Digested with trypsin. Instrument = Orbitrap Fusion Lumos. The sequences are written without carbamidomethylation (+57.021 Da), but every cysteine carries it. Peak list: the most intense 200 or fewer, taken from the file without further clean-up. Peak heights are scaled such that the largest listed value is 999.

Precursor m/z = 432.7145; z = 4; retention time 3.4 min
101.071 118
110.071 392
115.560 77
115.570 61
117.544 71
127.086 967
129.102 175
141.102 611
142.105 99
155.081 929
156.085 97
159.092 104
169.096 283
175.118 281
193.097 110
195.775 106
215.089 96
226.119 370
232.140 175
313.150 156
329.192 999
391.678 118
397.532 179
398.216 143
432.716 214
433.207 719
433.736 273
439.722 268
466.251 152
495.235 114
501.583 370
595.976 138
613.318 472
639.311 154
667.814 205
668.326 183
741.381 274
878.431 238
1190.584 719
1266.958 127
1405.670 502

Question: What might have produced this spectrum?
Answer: GPAPAGSPSQHQFHPGR (99%)

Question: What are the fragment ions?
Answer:
- Imm-Q, 101.071
- Imm-H, 110.071
- a2, 127.086
- PA-28 internal, 141.102
- PA-28 internal iso1, 142.105
- b2, 155.081
- b2 iso1, 156.085
- PA internal, 169.096
- y1, 175.118
- b3, 226.119
- y2, 232.140
- PSQ internal, 313.150
- y3, 329.192
- y10^3+, 397.532
- prec^4+, 432.716
- y7^2+, 439.722
- y4, 466.251
- y8-17^2+, 495.235
- y14^3+, 501.583
- y5, 613.318
- y11^2+, 639.311
- y12^2+, 667.814
- y6, 741.381
- y7, 878.431
- y10, 1190.584
- y13, 1405.670

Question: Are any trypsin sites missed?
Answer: Missed cleavages: none.

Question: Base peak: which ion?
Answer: m/z 329.192 is due to y3, that is, the last 3 residues (PGR), charge 1+.